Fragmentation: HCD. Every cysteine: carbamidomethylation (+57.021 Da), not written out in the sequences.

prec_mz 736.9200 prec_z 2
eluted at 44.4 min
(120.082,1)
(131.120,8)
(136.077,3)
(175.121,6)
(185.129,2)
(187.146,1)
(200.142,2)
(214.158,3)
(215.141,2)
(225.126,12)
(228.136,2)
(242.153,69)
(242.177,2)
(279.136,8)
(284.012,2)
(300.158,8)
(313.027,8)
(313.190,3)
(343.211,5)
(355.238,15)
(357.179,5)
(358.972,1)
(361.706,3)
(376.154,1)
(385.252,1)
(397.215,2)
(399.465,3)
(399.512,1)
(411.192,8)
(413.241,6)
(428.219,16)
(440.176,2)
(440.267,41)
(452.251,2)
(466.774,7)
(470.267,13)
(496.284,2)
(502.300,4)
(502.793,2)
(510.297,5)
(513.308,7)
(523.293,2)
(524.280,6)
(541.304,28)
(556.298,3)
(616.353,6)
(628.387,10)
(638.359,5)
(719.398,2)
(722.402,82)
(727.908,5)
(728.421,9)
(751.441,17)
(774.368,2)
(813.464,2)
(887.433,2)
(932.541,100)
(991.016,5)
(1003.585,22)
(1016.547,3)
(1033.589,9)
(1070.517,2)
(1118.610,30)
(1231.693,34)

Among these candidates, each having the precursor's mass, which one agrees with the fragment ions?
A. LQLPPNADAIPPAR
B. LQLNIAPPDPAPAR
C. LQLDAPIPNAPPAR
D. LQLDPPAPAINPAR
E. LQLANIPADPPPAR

The answer is LQLDAPIPNAPPAR, option C. Totals of matched b and y ions: 8 for A, 7 for B, 17 for C, 9 for D and 9 for E.

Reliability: 99%
Assignments: {"175.12": "y1", "214.16": "a2", "225.13": "b2-NH3", "242.15": "b2", "300.16": "LDA internal", "343.21": "y3", "355.24": "b3", "357.18": "QLD internal", "361.71": "y7^2", "397.22": "LDAP internal", "428.22": "QLDA internal", "440.27": "y4", "452.25": "b4-H2O", "466.77": "y9^2", "470.27": "b4", "513.31": "a5", "523.29": "b5-H2O", "524.28": "b5-NH3", "541.30": "b5", "616.35": "y12^2", "638.36": "b6", "722.40": "y7", "751.44": "b7", "932.54": "y9", "1003.59": "y10", "1016.55": "b10-NH3", "1033.59": "b10", "1118.61": "y11", "1231.69": "y12"}